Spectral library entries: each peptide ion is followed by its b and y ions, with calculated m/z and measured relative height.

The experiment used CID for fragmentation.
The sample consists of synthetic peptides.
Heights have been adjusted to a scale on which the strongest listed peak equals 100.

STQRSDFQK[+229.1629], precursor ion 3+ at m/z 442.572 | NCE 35
189.087[12][b(2)] 252.671[16][y(2)^2] 326.205[21][y(3)^2] 338.156[6][b(6)^2] 376.276[66][y(1)]
383.718[5][y(4)^2] 411.691[25][b(7)^2] 427.234[21][y(5)^2] 473.247[5][b(4)] 475.720[31][b(8)^2]
504.334[31][y(2)] 505.285[24][y(6)^2] 560.279[21][b(5)] 569.314[100][y(7)^2] 619.838[3][y(8)^2]
651.403[4][y(3)] 675.306[14][b(6)] 822.374[8][b(7)]

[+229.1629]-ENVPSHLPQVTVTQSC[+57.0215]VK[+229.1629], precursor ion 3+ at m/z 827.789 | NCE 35
359.213[2][b(1)] 376.276[20][y(1)] 447.238[30][b(6)^2] 473.256[6][b(2)] 475.344[12][y(2)]
476.260[3][y(6)^2] 503.780[14][b(7)^2] 525.794[4][y(7)^2] 552.306[2][b(8)^2] 572.324[21][b(3)]
616.335[25][b(9)^2] 635.375[21][y(3)] 665.869[40][b(10)^2] 669.377[2][b(4)] 689.882[1][y(10)^2]
716.393[9][b(11)^2] 722.407[41][y(4)] 738.408[83][y(11)^2] 756.409[44][b(5)] 765.927[15][b(12)^2]
794.950[12][y(12)^2] 816.451[4][b(13)^2] 850.465[22][y(5)] 863.480[1][y(13)^2] 880.481[27][b(14)^2]
893.468[30][b(6)] 923.997[19][b(15)^2] 951.513[74][y(6)] 955.522[6][y(15)^2] 1004.012[12][b(16)^2]
1005.056[9][y(16)^2] 1006.552[100][b(7)] 1050.582[19][y(7)] 1053.546[26][b(17)^2] 1062.078[2][y(17)^2]
1151.629[30][y(8)] 1250.698[9][y(9)] 1330.732[2][b(10)] 1378.756[1][y(10)] 1475.809[17][y(11)]

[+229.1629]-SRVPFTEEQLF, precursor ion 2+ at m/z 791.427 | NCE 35
279.170[1][y(2)] 459.274[1][b(6)^2] 473.303[4][b(2)] 523.795[10][b(7)^2] 572.372[5][b(3)]
588.317[22][b(8)^2] 652.346[100][b(9)^2] 708.888[53][b(10)^2] 816.493[3][b(5)] 917.541[2][b(6)]
1010.483[3][y(8)] 1046.583[5][b(7)] 1175.626[8][b(8)] 1303.684[9][b(9)]

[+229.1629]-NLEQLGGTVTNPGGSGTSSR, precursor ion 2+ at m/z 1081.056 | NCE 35
344.213[14][b(1)] 349.183[1][y(3)] 450.231[2][y(4)] 457.297[16][b(2)] 507.252[4][y(5)]
586.340[39][b(3)] 594.284[4][y(6)] 651.306[7][y(7)] 708.327[5][y(8)] 714.398[57][b(4)]
788.390[13][y(17)^2] 805.380[100][y(9)] 827.482[47][b(5)] 884.504[24][b(6)] 909.453[2][y(19)^2]
919.423[28][y(10)] 941.525[12][b(7)] 1020.470[37][y(11)] 1042.573[20][b(8)] 1119.539[17][y(12)]
1141.641[16][b(9)] 1220.587[10][y(13)] 1242.689[20][b(10)] 1277.608[23][y(14)] 1334.630[79][y(15)]
1356.732[64][b(11)] 1447.714[31][y(16)] 1453.785[2][b(12)] 1510.806[4][b(13)] 1567.828[4][b(14)]
1575.772[29][y(17)] 1654.860[4][b(15)] 1704.815[19][y(18)] 1817.899[8][y(19)] 1986.993[5][b(19)]

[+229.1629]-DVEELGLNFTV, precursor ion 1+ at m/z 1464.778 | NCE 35
444.266[5][b(2)] 573.308[26][b(3)] 702.351[55][b(4)] 763.435[1][y(7)] 815.435[61][b(5)]
872.456[72][b(6)] 985.540[79][b(7)] 1099.583[97][b(8)] 1120.589[2][y(10)] 1246.652[100][b(9)]
1347.699[56][b(10)]

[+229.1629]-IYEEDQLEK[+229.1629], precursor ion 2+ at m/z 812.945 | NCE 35
343.254[23][b(1)] 376.276[29][y(1)] 505.318[20][y(2)] 506.318[17][b(2)] 618.402[15][y(3)]
635.360[26][b(3)] 746.461[76][y(4)] 764.403[23][b(4)] 861.488[23][y(5)] 879.430[100][b(5)]
990.531[24][y(6)] 1007.488[17][b(6)] 1119.573[19][y(7)] 1120.572[23][b(7)] 1249.615[29][b(8)]
1282.636[55][y(8)]